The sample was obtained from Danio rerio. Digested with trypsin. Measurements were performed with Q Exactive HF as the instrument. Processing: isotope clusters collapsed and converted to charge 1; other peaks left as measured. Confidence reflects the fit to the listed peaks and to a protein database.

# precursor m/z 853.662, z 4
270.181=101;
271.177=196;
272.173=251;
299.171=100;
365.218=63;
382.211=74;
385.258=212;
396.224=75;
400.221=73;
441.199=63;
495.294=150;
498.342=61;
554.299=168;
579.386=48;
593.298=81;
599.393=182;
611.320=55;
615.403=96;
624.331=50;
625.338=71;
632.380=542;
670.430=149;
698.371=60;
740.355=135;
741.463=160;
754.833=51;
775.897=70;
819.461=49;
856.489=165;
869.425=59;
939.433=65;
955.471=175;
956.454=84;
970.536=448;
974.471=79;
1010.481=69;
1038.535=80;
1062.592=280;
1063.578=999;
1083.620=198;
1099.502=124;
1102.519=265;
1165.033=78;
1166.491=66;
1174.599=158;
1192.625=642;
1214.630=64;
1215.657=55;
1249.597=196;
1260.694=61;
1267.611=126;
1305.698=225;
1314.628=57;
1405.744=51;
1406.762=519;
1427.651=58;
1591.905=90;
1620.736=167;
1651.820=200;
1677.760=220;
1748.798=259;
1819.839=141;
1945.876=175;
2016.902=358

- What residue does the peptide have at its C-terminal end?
  The residue is arginine (R).

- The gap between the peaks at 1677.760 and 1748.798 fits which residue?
  The gap amounts to 71.038; the matching residue is alanine (A) at residue mass 71.037.

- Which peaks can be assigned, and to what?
  y(2) at 272.173; y(3) at 385.258; y(4) at 498.342; y(5) at 599.393; y(6) at 670.430; y(7) at 741.463; y(8) at 856.489; y(9) at 970.536; y(10) at 1083.620; b(20)(2+) at 1099.502; b(21)(2+) at 1165.033; b(9) at 1166.491; b(13) at 1620.736; b(14) at 1677.760; b(15) at 1748.798; b(16) at 1819.839; b(18)-18 at 1945.876; b(19)-18 at 2016.902

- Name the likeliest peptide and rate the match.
  - AFHMDYYHTPLMIGAAGSAYMINDAATILPR | 99%